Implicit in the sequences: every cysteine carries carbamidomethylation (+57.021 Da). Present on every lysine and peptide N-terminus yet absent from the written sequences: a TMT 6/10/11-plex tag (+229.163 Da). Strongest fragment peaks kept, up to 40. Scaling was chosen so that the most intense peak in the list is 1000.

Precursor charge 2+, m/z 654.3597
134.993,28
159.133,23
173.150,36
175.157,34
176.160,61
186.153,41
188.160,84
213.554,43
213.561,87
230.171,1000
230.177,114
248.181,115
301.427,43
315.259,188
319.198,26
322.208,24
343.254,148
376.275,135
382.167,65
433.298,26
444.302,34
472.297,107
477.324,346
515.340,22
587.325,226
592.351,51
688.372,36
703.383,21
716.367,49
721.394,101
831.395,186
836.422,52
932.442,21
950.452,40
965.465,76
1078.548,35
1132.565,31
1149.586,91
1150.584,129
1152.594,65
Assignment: ELDEESK (about even); alternatively LEDEESK (about even)
The order of two neighbouring residues is in doubt.
Measured neutral mass: 1306.705 Da
Fragment assignments, taking the likeliest candidate: 376.28 is y1 | 592.35 is y3 | 721.39 is y4 | 836.42 is y5 | 472.30 is b2 | 587.33 is b3 | 716.37 is b4 | 932.44 is b6 | 703.38 is y4-H2O | 444.30 is a2 | 688.37 is a4 | 230.17 is cleaved tag

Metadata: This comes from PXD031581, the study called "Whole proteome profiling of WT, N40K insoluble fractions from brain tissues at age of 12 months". Organism(s): Mus musculus. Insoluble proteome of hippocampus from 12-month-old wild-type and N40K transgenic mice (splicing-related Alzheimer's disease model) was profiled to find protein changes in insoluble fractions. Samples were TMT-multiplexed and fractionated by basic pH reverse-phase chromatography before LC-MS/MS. Recorded for this sample: run type: fraction series; material: hippocampus; time: 12 months of age; extract: RIPA-insoluble fraction (8 M urea, 2% SDS); tmt mix: wild type and N40K transgenic; fraction: 15. Peptides were generated by digestion with trypsin. Peptides were fragmented with HCD and the spectra were recorded on Q Exactive HF.